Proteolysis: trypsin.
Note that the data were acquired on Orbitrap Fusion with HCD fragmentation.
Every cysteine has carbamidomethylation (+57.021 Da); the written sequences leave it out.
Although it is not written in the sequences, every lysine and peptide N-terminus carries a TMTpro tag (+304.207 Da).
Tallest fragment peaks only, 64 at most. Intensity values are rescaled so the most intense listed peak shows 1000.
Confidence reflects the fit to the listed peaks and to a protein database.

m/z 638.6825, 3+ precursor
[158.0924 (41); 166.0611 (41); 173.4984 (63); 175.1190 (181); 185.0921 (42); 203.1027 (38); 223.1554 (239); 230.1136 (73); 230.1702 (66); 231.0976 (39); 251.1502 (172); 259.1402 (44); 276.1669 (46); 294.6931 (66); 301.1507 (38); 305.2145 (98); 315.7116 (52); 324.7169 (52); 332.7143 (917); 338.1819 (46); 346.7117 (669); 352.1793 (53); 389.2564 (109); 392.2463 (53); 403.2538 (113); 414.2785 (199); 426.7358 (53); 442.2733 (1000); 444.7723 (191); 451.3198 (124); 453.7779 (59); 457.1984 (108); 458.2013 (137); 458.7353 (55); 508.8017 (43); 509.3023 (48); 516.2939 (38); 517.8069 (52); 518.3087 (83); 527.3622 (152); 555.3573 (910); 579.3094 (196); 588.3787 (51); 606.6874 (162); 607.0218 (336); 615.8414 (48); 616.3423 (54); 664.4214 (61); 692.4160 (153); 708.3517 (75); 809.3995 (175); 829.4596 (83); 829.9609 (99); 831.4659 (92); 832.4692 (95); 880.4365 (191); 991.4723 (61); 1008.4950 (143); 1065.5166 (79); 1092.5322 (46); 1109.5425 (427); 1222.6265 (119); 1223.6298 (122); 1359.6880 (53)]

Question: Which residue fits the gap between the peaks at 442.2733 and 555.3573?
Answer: The gap is 113.0840, which matches leucine or isoleucine (L/I), residue mass 113.0841.

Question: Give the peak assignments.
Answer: y1 +R = 175.1190, y2 +T = 276.1669, y5 +TTT = 579.3094, y6 +E = 708.3517, y7 +T = 809.3995, y8 +A = 880.4365, y9 +Q = 1008.4950, y10 +T = 1109.5425, y11 +I = 1222.6265, y12 +H = 1359.6880, b1 +H = 442.2733, b2 +I = 555.3573, b3 +H = 692.4160, b3++ = 346.7117, b4++ +I = 403.2538, b5++ +T = 453.7779, b6++ +Q = 517.8069, y1-NH3 = 158.0924, y2-NH3 = 259.1402, y9-NH3 = 991.4723, b5-H2O++ = 444.7723, b6-H2O++ = 508.8017, a1 = 414.2785, a2 = 527.3622, a3 = 664.4214, int(TT-H2O) = 185.0921, int(TT) = 203.1027, int(IH-CO) = 223.1554, int(TQ) = 230.1136, int(TE) = 231.0976, int(IH) = 251.1502, int(TQA) = 301.1507, cleaved tag = 305.2145, b6-H2O++ 13C = 509.3023, y11 13C = 1223.6298

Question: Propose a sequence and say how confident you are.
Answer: HIHITQATETTTTR
Confidence: near certain
Not ruled out: n/a

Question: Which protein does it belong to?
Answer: Clathrin interactor 1 (Clint1, A0A0G2JW94), residues 261 to 274; number of other genes with the same peptide: 1.